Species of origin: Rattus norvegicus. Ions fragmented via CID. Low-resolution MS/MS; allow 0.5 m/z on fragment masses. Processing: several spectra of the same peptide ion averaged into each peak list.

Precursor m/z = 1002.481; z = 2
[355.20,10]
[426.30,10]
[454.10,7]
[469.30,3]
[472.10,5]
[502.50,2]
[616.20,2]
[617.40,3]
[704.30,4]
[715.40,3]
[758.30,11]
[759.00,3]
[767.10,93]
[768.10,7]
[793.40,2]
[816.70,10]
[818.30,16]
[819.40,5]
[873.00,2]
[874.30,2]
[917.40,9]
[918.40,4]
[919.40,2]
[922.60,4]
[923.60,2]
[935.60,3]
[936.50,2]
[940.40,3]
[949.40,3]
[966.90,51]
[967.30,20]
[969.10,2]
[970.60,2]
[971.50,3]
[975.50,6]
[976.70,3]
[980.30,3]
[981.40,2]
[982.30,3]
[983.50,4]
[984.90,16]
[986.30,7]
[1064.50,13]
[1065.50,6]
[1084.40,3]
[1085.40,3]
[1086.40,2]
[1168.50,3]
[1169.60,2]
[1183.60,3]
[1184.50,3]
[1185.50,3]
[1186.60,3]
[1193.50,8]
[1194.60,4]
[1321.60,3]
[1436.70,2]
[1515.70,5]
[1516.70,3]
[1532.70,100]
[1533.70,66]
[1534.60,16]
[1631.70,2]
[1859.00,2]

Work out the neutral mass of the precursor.
M = (m/z − 1.00728) × 2 = 2002.947 Da.

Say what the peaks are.
355.20,b(3)-H2O
454.10,b(4)-H2O
472.10,b(4)
617.40,y(5)
704.30,y(6)
758.30,y(13)-H2O 2+ or y(13)-NH3 2+
767.10,y(13) 2+
793.40,b(7)-H2O
816.70,y(14) 2+
818.30,y(7)
819.40,y(7) isotope
917.40,y(8)
918.40,y(8) isotope
940.40,b(8)
1064.50,y(9)
1065.50,y(9) isotope
1168.50,b(10)-H2O
1169.60,b(10)-H2O isotope
1193.50,y(10)
1194.60,y(10) isotope
1321.60,y(11)
1515.70,y(13)-NH3
1516.70,y(13)-NH3 isotope
1532.70,y(13)
1533.70,y(13) isotope
1631.70,y(14)

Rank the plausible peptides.
EQDVPNQEFVNSDLLEK (confidence 99%)

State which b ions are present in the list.
b4 and b8.

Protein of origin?
Arylamine N-acetyltransferase 1 (Nat1, P50297), residues 167 to 183.

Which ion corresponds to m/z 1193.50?
That's y(10) at m/z 1193.50, in other words the last 10 residues (EFVNSDLLEK), charge 1+.